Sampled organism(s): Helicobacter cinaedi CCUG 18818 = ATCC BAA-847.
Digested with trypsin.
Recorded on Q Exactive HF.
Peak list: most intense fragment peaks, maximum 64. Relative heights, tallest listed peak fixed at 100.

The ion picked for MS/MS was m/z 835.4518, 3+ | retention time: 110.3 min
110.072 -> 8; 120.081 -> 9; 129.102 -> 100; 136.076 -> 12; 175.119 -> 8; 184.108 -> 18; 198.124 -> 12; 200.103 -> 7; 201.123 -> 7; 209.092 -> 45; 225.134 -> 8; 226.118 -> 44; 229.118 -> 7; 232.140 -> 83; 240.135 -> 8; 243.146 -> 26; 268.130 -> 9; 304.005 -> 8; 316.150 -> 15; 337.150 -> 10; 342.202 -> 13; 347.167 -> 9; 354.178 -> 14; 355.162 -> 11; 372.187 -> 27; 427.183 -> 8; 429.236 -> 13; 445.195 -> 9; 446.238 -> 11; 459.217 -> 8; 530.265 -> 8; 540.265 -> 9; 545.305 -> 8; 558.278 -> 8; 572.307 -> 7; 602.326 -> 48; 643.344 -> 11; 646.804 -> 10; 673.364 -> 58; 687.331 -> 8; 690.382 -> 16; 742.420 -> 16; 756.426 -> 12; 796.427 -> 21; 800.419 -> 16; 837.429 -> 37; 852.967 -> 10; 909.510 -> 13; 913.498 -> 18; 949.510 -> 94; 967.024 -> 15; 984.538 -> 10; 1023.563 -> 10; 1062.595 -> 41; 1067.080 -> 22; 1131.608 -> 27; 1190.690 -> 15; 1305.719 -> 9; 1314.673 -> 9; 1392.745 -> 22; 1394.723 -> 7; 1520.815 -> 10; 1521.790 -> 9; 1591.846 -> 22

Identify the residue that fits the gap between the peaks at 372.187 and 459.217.
Subtraction gives 87.030, which matches the residue mass of serine (S) (87.032).

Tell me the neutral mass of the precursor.
Taking the proton mass 1.00728 off the m/z and then multiplying by 3 gives 2503.334 Da.

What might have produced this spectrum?
NKESLDLIAQSDKILYAGVVDGR
Confidence: very high, 99%

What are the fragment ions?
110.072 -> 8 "none"; 120.081 -> 9 "none"; 129.102 -> 100 "none"; 136.076 -> 12 "immonium Y"; 175.119 -> 8 "y1"; 184.108 -> 18 "none"; 198.124 -> 12 "none"; 200.103 -> 7 "int AQ"; 201.123 -> 7 "int SL"; 209.092 -> 45 "none"; 225.134 -> 8 "b2-H2O"; 226.118 -> 44 "b2-NH3"; 229.118 -> 7 "int LD"; 232.140 -> 83 "y2"; 240.135 -> 8 "none"; 243.146 -> 26 "b2"; 268.130 -> 9 "none"; 304.005 -> 8 "none"; 316.150 -> 15 "int SLD"; 337.150 -> 10 "none"; 342.202 -> 13 "int LDL"; 347.167 -> 9 "y3"; 354.178 -> 14 "b3-H2O"; 355.162 -> 11 "b3-NH3"; 372.187 -> 27 "b3"; 427.183 -> 8 "none"; 429.236 -> 13 "int SLDL"; 445.195 -> 9 "int ESLD"; 446.238 -> 11 "y4"; 459.217 -> 8 "b4"; 530.265 -> 8 "none"; 540.265 -> 9 "none"; 545.305 -> 8 "y5"; 558.278 -> 8 "none"; 572.307 -> 7 "b5"; 602.326 -> 48 "y6"; 643.344 -> 11 "none"; 646.804 -> 10 "none"; 673.364 -> 58 "y7"; 687.331 -> 8 "b6"; 690.382 -> 16 "none"; 742.420 -> 16 "none"; 756.426 -> 12 "none"; 796.427 -> 21 "y15++"; 800.419 -> 16 "b7"; 837.429 -> 37 "none"; 852.967 -> 10 "y16++"; 909.510 -> 13 "y17++"; 913.498 -> 18 "b8"; 949.510 -> 94 "y9"; 967.024 -> 15 "y18++"; 984.538 -> 10 "b9"; 1023.563 -> 10 "y19++"; 1062.595 -> 41 "y10"; 1067.080 -> 22 "y20++"; 1131.608 -> 27 "y21++"; 1190.690 -> 15 "y11"; 1305.719 -> 9 "y12"; 1314.673 -> 9 "none"; 1392.745 -> 22 "y13"; 1394.723 -> 7 "none"; 1520.815 -> 10 "y14"; 1521.790 -> 9 "none"; 1591.846 -> 22 "y15"

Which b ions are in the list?
b2, b3, b4, b5, b6, b7, b8 and b9.

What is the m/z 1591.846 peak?
The ion observed at m/z 1591.846 is y15. It represents the last 15 residues (AQSDKILYAGVVDGR), charge 1+.

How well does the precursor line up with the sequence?
Calculated m/z 835.4500 implies an error of +2.1 ppm.

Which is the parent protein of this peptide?
5-methyltetrahydropteroyltriglutamate--homocysteine S-methyltransferase (metE, A0AAI8QHW5), residues 266 to 288.